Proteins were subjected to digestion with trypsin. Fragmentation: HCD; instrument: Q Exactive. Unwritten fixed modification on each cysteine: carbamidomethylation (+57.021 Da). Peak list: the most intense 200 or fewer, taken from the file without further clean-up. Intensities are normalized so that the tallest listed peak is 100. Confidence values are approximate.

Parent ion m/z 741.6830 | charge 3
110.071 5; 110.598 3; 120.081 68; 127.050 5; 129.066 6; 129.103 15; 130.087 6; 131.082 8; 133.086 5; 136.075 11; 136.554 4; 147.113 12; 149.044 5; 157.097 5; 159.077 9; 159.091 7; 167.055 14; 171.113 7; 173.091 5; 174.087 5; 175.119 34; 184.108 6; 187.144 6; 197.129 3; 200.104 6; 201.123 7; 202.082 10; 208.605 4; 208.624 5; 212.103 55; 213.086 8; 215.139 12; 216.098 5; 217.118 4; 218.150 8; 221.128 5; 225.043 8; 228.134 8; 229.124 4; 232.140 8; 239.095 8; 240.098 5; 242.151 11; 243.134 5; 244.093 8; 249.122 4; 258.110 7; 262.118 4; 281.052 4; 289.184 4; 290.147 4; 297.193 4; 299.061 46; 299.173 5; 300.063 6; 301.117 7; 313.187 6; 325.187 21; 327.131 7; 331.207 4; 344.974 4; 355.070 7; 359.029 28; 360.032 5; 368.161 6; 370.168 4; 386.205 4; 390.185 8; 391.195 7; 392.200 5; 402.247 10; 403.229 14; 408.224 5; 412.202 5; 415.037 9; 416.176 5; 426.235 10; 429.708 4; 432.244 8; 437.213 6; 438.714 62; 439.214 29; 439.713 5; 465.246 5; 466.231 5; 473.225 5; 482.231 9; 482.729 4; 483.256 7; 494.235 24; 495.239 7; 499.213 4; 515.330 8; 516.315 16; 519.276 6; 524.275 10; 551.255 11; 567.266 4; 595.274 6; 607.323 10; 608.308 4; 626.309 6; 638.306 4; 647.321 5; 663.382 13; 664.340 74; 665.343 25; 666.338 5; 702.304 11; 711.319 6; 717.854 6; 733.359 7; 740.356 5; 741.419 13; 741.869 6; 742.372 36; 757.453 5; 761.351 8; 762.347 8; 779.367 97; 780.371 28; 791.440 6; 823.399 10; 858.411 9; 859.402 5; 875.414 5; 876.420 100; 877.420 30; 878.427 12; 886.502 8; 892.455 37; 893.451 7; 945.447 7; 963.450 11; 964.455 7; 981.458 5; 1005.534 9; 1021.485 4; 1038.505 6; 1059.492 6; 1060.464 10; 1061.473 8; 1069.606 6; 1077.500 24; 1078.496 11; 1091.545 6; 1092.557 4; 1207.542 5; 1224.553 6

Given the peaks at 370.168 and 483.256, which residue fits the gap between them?
The two peaks differ by 113.088; this matches leucine or isoleucine (L/I), residue mass 113.084.

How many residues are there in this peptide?
21 amino acid residues.

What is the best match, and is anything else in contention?
GTPNITAENTFNSPDGLGFDR
Confidence: 0.99

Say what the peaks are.
175.119 [y1]; 290.147 [y2]; 437.213 [y3]; 494.235 [y4]; 607.323 [y5]; 664.340 [y6]; 779.367 [y7]; 390.185 [y7++]; 876.420 [y8]; 438.714 [y8++]; 963.450 [y9]; 482.231 [y9++]; 1077.500 [y10]; 1224.553 [y11]; 159.077 [b2]; 370.168 [b4]; 483.256 [b5]; 647.321 [y6-NH3]; 761.351 [y7-H2O]; 762.347 [y7-NH3]; 858.411 [y8-H2O]; 859.402 [y8-NH3]; 429.708 [y8-H2O++]; 945.447 [y9-H2O]; 473.225 [y9-H2O++]; 1059.492 [y10-H2O]; 1060.464 [y10-NH3]; 1207.542 [y11-NH3]; 711.319 [y13-H2O++]; 465.246 [b5-H2O]; 466.231 [b5-NH3]; 638.306 [b7-NH3]; 981.458 [b10-H2O]; 131.082 [a2]; 228.134 [a3]; 171.113 [GL internal]; 173.091 [TA internal]; 174.087 [NS-CO internal]; 184.108 [PN-CO internal]; 187.144 [IT-CO internal]; 197.129 [IT-H2O internal]; 202.082 [NS internal]; 212.103 [PN internal]; 213.086 [PD internal]; 215.139 [IT internal]; 216.098 [NT internal]; 221.128 [TF-CO internal]; 244.093 [EN internal]; 249.122 [TF internal]; 262.118 [FN internal]; 325.187 [PNI internal]; 416.176 [TAEN internal]; 426.235 [TPNI internal]; 626.309 [PNITAE internal]; 120.081 [Imm-F]; 439.214 [y8++ isotope]; 439.713 [y8++ 2nd isotope]; 482.729 [y9++ isotope]; 495.239 [y4 isotope]; 665.343 [y6 isotope]; 780.371 [y7 isotope]; 877.420 [y8 isotope]; 878.427 [y8 2nd isotope]; 964.455 [y9 isotope]; 1061.473 [y10-NH3 isotope]; 1078.496 [y10 isotope]

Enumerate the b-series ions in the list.
b2, b4 and b5.